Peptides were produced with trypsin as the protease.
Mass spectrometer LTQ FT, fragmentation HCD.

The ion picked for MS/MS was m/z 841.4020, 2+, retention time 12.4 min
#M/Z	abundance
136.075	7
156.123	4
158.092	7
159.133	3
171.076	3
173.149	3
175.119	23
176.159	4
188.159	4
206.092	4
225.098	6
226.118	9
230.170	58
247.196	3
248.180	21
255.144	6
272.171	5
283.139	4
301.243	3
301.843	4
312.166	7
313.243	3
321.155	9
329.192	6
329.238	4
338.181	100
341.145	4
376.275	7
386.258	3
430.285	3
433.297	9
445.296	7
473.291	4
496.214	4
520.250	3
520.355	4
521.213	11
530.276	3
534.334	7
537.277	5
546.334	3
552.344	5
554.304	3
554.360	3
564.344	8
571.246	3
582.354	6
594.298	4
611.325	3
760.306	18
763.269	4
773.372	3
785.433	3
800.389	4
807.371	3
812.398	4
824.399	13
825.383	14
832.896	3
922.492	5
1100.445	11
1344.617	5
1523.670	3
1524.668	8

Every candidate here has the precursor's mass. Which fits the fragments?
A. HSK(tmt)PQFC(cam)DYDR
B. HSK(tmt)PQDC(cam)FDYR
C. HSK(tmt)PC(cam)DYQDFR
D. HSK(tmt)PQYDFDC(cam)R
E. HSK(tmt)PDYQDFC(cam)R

B.

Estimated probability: 99%
Fragment assignments:
y1	175.119
y2	338.181
y5	760.306
y8	1100.445
b2	225.098
b3	582.354
b6	922.492
b9	1344.617
y1-NH3	158.092
y2-NH3	321.155
b3-H2O	564.344
a3	554.360
int PQ	226.118
int PQD	341.145
int SK(tmt)	445.296
int PQDC(cam)FD	763.269
immonium Y	136.075
whole tag	230.170